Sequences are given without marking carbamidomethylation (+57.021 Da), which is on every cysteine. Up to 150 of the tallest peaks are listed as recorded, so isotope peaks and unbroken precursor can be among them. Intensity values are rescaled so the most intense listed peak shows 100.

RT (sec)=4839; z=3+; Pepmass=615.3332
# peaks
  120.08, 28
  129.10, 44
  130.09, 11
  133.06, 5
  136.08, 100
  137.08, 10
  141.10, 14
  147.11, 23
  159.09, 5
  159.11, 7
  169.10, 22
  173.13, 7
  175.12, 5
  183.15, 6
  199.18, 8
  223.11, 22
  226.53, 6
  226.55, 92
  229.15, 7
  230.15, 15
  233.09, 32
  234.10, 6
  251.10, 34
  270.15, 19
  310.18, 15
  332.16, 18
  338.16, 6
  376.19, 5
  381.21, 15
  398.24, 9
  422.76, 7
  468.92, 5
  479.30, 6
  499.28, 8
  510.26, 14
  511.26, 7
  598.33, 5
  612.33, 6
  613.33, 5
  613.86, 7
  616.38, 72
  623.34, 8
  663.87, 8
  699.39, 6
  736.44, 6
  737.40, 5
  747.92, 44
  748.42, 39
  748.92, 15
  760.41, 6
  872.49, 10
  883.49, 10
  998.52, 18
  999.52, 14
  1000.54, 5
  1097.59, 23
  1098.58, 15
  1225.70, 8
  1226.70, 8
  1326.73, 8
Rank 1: YSVPATKVDFLLEAYK
Confidence in the match: 99%
Chemical formula: C88H134N18O25
Theoretical neutral mass: 1842.9768 Da
Precursor error: +0.6 ppm
Share of listed intensity explained: 68%
Cleavages seen: 13 of 15
Species: Fervidobacterium changbaicum
Neutral mass: 1842.978 Da
What each peak is: imm F at 120.08, y1-H2O+ at 129.10, y1-NH3+ at 130.09, imm Y at 136.08, imm Y isotope at 137.08, internal PA-CO at 141.10, y1+ at 147.11, internal PA at 169.10, a2+ at 223.11, internal TK at 230.15, b2-H2O+ at 233.09, b2-H2O+ isotope at 234.10, b2+ at 251.10, internal PAT at 270.15, y2+ at 310.18, b3-H2O+ at 332.16, y3+ at 381.21, internal PATK at 398.24, y4+ at 510.26, y4+ isotope at 511.26, internal PATKVD at 612.33, y5+ at 623.34, y11++ at 663.87, y12++ at 699.39, y13++ at 747.92, y13++ isotope at 748.42, y13++ 2nd isotope at 748.92, y7+ at 883.49, y8+ at 998.52, y8+ isotope at 999.52, y9+ at 1097.59, y10+ at 1225.70, y10+ isotope at 1226.70, y11+ at 1326.73

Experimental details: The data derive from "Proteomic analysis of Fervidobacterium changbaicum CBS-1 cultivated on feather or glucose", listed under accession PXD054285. Organism: Fervidobacterium changbaicum. Sample details: strain: CBS-1; genome: CP026721. Protein cleavage by trypsin. The mass spectrometer was Orbitrap Exploris 480.